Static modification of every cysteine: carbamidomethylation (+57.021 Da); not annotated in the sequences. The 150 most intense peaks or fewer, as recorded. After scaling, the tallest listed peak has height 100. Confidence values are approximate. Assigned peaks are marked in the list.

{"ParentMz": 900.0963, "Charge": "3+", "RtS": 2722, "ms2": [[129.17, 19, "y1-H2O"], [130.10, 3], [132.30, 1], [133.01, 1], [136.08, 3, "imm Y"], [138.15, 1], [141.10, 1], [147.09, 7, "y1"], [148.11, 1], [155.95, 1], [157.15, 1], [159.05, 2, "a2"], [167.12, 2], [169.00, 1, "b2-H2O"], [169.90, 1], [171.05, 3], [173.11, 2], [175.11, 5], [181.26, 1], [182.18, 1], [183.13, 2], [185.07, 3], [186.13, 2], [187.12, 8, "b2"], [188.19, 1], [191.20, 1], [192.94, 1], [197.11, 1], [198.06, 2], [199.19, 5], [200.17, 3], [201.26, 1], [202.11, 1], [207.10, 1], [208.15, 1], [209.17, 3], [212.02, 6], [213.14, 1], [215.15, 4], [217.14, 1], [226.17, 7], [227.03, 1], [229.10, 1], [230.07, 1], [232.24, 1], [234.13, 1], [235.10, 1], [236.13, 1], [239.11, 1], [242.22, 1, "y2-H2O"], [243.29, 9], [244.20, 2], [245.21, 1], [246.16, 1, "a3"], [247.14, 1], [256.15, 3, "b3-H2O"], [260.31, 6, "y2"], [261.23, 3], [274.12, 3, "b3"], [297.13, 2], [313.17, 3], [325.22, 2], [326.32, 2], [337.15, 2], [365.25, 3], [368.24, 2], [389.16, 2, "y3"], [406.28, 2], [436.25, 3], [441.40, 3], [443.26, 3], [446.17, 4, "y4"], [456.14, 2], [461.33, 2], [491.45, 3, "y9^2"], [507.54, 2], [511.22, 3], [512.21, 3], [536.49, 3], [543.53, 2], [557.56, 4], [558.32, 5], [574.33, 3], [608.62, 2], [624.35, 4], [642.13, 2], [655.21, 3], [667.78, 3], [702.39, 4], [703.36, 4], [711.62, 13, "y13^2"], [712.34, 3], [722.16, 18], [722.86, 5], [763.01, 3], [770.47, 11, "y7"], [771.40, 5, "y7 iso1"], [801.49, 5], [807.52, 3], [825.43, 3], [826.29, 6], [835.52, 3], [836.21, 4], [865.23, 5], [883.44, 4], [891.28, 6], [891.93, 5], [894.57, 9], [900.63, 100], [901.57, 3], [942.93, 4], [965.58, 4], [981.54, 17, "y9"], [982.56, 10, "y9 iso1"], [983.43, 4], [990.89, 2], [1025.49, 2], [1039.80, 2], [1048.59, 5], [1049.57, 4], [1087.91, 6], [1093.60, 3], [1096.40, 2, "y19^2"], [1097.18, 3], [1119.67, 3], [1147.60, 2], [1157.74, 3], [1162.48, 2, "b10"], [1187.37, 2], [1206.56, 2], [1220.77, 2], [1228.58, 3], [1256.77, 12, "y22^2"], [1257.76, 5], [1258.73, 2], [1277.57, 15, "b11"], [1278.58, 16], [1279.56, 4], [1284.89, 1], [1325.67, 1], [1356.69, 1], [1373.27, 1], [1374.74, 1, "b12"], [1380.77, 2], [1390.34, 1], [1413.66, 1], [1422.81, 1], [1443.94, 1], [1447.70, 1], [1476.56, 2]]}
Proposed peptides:
#1 GESAYDRYYGDPTNKPNPNLGEIK: 99%
Calculated monoisotopic mass: 2697.2671 Da
Explained intensity: 25%
Bonds covered: 12 of 23
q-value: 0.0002
Taxon: Mycolicibacterium smegmatis
Residues the ladder does not order: G1-E2, A4-Y5, D6-G10, T13-K15, P16-N17, P18-L20

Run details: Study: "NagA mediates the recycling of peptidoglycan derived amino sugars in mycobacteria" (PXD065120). Material from Mycolicibacterium smegmatis was analysed. Whole-cell proteomics of Mycobacterium smegmatis wild type and a nagA deletion mutant grown in 7H9 medium to mid-exponential phase. The study asks how loss of the GlcNAc-6-P deacetylase NagA changes cell wall related protein abundance. Sample details: material: whole cells; medium: Middlebrook 7H9; time: mid-exponential phase (OD600 0.8); genotype: wild type. Cleavage enzyme: trypsin. The peptides were measured on Orbitrap Fusion. Low-resolution MS/MS; allow 0.5 m/z on fragment masses.